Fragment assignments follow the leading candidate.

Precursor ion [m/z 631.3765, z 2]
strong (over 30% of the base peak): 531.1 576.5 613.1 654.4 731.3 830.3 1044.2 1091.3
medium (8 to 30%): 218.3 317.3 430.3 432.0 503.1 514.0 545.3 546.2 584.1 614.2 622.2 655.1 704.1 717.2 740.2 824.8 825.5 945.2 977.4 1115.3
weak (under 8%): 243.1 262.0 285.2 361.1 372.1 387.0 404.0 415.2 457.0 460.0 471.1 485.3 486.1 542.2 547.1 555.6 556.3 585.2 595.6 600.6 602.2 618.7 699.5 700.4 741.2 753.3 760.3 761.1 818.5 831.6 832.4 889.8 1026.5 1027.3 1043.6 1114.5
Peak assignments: y2 +AK at 218.3, y3 +V at 317.3, y4 +L at 430.3, y5 +D at 545.3, y7 +VS at 731.3, y8 +V at 830.3, y9 +F at 977.4, y10 +N at 1091.3, y11++ +V at 595.6, b4 at 432.0, b5 +V at 531.1, b7 +VS at 717.2, b8 +D at 832.4, b9 +L at 945.2, b10 +V at 1044.2, b11 +A at 1115.3, b4-NH3 at 415.2, b5-NH3 at 514.0, b6-NH3 at 613.1, a4 at 404.0, a5 at 503.1, a6 at 602.2, p-H2O++ at 622.2, b6-NH3 isotope at 614.2
Matches:
1. AVNFVVSDLVAK, 99%
Monoisotopic mass: 1260.7078 Da
Mass error: +24.3 ppm
Matched intensity: 62%
Backbone bonds with an ion: 10 of 11
Protein match: 33 kDa secretory protein (Os08g0136800, A3BPF7)
Neutral mass: 1260.738 Da

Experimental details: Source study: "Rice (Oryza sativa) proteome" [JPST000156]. Taxon: Oryza sativa. Recorded for this sample: material: undifferentiated cultured cells; extract: tryptic digest; fraction: SCX fraction 5. The protease used was trypsin. Instrument of acquisition: LTQ Orbitrap. Expect fragment mass errors of up to 0.5 m/z.